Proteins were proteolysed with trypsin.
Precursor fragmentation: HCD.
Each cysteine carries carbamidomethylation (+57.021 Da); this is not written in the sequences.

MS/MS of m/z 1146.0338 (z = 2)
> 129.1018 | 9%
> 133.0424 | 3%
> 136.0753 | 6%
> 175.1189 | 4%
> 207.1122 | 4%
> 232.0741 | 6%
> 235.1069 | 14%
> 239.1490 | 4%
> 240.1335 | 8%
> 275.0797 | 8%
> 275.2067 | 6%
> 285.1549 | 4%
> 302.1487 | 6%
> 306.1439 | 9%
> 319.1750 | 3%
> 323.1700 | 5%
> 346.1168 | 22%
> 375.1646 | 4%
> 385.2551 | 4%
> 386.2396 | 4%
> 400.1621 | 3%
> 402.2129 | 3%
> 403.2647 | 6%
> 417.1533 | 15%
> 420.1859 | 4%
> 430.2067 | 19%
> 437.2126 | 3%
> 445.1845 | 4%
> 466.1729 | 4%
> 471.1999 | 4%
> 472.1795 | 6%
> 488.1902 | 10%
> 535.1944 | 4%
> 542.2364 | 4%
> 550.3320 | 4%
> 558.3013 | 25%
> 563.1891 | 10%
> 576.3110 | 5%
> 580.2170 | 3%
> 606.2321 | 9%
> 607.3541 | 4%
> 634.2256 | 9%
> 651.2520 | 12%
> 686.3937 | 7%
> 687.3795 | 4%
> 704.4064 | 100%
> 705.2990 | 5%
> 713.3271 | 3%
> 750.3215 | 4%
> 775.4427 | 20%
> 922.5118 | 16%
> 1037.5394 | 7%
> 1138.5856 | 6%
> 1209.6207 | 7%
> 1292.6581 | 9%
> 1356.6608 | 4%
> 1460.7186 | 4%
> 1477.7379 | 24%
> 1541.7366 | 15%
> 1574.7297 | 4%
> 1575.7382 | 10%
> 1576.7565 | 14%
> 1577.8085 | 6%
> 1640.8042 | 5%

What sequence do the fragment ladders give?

The neutral mass calculated from the precursor m/z 1146.0338 and charge 2+ is 2290.053 Da.

y ladder as read from the C-terminus, with water plus a proton (19.018) as the base:
y2 275.2067: +256.1889 = tentatively K + K
y3 403.2647: +128.0580 = Q
y4 550.3320: +147.0673 = F
y5 607.3541: +57.0221 = G
y6 704.4064: +97.0523 = P
y7 775.4427: +71.0363 = A
y8 922.5118: +147.0691 = F
y9 1037.5394: +115.0276 = D
y10 1138.5856: +101.0462 = T
y11 1209.6207: +71.0351 = A
y12 1356.6608: +147.0401 = M(+15.99)
y14 1541.7366: +185.0758 = possibly A + N, or G + Q (order not shown)
y15 1640.8042: +99.0676 = V
What remains between the final y ion and the whole peptide (MH+)? 650.26 = a gap, not read here

Series: b; read from: N-terminus; start: a proton (1.007):
b2 235.1069: +234.0996 = possibly A + Y, or F + S, or H + P (order not shown)
b3 306.1439: +71.0370 = A
b4 466.1729: +160.0290 = C(+57.02)
b5 580.2170: +114.0441 = N
b6 651.2520: +71.0350 = A
b7 750.3215: +99.0695 = V

Partial sequence: (234.0996 Da)ACNAV(185.0758 Da)M(ox)ATDFAPGFQ(256.1889 Da).

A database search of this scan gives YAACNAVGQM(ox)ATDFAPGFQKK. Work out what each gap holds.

YA accounts for the 234.0996 gap (calc. 234.100).
GQ accounts for the 185.0758 gap (calc. 185.080).
KK accounts for the 256.1889 gap (calc. 256.190).
Peptide mass: 2290.051 Da (calculated).

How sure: high
Fragment annotation:
129.1018: y1-H2O
133.0424: Imm-C(cam)
136.0753: Imm-Y
207.1122: a2
232.0741: int(AC)
235.1069: b2
275.0797: int(CN)
275.2067: y2
285.1549: int(NAV)
302.1487: int(PGF)
306.1439: b3
346.1168: int(ACN)
385.2551: y3-H2O
386.2396: y3-NH3
403.2647: y3
417.1533: int(AACN)
430.2067: int(PGFQ)
445.1845: int(CNAV)
466.1729: b4
550.3320: y4
558.3013: int(PGFQK)
563.1891: b5-NH3
580.2170: b5
607.3541: y5
634.2256: b6-NH3
651.2520: b6
687.3795: y6-NH3
704.4064: y6
750.3215: b7
775.4427: y7
922.5118: y8
1037.5394: y9
1138.5856: y10
1209.6207: y11
1292.6581: y12-CH4SO
1356.6608: y12
1477.7379: y14-CH4SO
1541.7366: y14
1640.8042: y15